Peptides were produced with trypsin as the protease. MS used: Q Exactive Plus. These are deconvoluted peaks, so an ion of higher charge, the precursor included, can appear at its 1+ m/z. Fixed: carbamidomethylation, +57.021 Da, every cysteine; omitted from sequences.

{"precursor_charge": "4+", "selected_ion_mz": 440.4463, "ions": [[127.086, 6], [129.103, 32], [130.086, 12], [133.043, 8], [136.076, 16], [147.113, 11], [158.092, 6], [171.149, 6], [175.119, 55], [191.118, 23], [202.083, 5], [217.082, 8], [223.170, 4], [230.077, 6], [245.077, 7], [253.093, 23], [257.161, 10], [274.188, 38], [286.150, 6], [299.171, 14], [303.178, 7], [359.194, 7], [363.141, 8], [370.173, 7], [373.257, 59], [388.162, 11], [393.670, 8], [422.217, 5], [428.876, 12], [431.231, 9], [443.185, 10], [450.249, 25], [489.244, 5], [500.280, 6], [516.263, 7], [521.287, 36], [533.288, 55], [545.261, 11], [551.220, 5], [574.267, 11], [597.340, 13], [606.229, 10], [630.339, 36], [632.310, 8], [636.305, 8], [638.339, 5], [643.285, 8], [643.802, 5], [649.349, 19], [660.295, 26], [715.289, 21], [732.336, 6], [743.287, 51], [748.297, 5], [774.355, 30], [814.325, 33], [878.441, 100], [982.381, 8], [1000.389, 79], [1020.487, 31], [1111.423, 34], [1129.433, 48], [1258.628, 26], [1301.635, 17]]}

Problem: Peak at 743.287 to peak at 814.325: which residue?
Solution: Gap of 71.038 observed, consistent with residue mass 71.037 for alanine (A).

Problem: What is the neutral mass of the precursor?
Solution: 1757.756 Da, the result of (m/z minus 1.00728) times 4.

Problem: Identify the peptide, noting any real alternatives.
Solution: HDHSEHAADEPCVVR (99%)

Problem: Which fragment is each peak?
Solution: imm C(cam) = 133.043 | y1-NH3 = 158.092 | y1 = 175.119 | SE internal = 217.082 | DE internal = 245.077 | b2 = 253.093 | y2-NH3 = 257.161 | y2 = 274.188 | b6-H2O++ = 363.141 | y3 = 373.257 | b8++ = 443.185 | y4-NH3 = 516.263 | y4 = 533.288 | b5 = 606.229 | y5 = 630.339 | a6 = 715.289 | b6 = 743.287 | b7 = 814.325 | b9-H2O = 982.381 | b9 = 1000.389 | b10-H2O = 1111.423 | b10 = 1129.433

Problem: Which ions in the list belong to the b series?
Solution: b2, b5, b6, b7, b8, b9 and b10.

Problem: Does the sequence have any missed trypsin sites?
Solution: The peptide contains none.

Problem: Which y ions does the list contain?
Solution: y1, y2, y3, y4 and y5.